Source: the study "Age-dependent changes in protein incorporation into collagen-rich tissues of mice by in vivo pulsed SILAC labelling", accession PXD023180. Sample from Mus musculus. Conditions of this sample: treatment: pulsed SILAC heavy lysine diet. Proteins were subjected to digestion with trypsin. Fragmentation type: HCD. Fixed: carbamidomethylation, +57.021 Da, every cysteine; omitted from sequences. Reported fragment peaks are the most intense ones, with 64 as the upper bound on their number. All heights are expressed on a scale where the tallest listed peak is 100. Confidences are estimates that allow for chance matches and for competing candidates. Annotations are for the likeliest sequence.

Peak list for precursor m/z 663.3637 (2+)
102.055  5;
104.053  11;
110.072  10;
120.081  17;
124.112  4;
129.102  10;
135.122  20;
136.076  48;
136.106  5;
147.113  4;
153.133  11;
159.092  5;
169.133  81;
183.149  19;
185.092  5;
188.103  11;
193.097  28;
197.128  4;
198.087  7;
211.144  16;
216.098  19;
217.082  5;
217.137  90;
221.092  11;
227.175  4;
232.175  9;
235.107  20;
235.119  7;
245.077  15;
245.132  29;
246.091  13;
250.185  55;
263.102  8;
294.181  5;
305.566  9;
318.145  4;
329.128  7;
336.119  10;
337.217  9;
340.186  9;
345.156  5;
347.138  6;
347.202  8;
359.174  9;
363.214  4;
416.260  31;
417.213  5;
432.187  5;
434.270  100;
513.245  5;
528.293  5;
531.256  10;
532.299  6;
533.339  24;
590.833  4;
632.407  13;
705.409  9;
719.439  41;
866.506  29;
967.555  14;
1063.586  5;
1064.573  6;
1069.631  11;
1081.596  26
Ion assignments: 153.133 [y1], 250.185 [y2], 337.217 [y3], 434.270 [y4], 533.339 [y5], 632.407 [y6], 719.439 [y7], 866.506 [y8], 967.555 [y9], 1081.596 [y10], 245.132 [b2], 359.174 [b3], 135.122 [y1-H2O], 136.106 [y1-NH3], 232.175 [y2-H2O], 416.260 [y4-H2O], 1063.586 [y10-H2O], 1064.573 [y10-NH3], 532.299 [y10-H2O 2+], 217.137 [a2], 169.133 [int VP-CO], 185.092 [int PS], 188.103 [int NT-CO], 197.128 [int VP], 198.087 [int NT-H2O], 216.098 [int NT], 235.107 [int FS], 246.091 [int MN], 329.128 [int MNT-H2O], 347.138 [int MNT], 104.053 [immonium M], 120.081 [immonium F]
Match: IMNTFSVVPSPK(+6), 99%
Molecular formula: C54[13C]6H98N14O17S | Intensity explained: 70% | Bonds covered: 10 of 11 | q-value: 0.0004 | Neutral mass: 1324.713 Da